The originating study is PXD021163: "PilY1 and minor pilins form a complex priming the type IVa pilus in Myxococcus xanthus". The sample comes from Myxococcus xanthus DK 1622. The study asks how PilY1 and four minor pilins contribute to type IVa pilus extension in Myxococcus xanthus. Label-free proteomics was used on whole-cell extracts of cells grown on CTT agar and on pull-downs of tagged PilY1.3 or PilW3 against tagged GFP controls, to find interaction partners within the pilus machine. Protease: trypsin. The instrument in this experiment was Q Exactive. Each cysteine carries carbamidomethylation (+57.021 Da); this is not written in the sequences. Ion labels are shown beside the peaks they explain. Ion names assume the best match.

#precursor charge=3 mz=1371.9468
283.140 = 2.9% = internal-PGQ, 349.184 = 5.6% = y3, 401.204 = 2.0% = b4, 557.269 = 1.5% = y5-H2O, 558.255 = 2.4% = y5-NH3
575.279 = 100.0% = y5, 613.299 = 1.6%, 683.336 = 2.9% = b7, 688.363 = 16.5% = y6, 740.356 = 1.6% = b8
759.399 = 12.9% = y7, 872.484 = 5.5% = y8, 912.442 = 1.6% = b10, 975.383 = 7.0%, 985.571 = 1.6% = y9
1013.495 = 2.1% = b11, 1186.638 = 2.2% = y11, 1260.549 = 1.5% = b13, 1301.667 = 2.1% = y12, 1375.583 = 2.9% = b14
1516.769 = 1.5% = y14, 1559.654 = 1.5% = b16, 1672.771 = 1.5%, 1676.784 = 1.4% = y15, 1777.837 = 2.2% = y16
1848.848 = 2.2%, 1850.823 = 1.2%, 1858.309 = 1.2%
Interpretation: SLAEPGQGTATSCDPSSFESQQATCNTDSNLLAIPESSR, probability 0.99
PTMs: only the fixed ones
Chemical formula: C166H265N49O69S2
Precursor mass error: +0.3 ppm
Matched intensity: 92%
Cleavages seen: 19 of 38
Precursor neutral mass: 4112.819 Da
Order not shown by the fragments: S1-E4, P5-Q7, T9-A10, S12-C13, P15-S16, S17-A23, N26-T27, S29-N30, P35-E36, S37-R39